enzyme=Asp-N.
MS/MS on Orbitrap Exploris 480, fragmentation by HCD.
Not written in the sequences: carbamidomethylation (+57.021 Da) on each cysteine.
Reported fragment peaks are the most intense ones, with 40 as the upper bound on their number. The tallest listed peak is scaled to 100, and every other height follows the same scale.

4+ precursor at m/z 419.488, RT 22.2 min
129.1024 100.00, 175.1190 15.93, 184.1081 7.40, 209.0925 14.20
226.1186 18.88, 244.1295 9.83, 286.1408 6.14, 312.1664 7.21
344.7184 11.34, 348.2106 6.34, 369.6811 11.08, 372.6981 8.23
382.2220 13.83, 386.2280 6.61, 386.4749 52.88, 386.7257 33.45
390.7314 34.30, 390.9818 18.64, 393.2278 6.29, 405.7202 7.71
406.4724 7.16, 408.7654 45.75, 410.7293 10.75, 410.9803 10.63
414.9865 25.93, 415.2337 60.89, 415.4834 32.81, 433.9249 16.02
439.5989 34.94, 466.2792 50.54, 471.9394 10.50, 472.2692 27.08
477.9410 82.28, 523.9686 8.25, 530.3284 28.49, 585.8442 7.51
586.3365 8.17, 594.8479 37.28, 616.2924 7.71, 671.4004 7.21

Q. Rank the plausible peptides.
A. DKDKEKDKLLMRR - high

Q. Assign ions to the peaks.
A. 175.1190 y1 | 226.1186 b2-H2O | 244.1295 b2 | 344.7184 y5++ | 372.6981 b6++ | 390.7314 y12++++ | 390.9818 y12++++ M+1 | 408.7654 y6++ | 414.9865 p-H2O++++ | 415.2337 p-NH3++++ | 415.4834 p-NH3++++ M+1 | 439.5989 y10+++ | 466.2792 y7++ | 477.9410 y11+++ | 530.3284 y8++ | 585.8442 y9-H2O++ | 586.3365 y9-NH3++ | 594.8479 y9++ | 616.2924 b5 | 671.4004 y5-NH3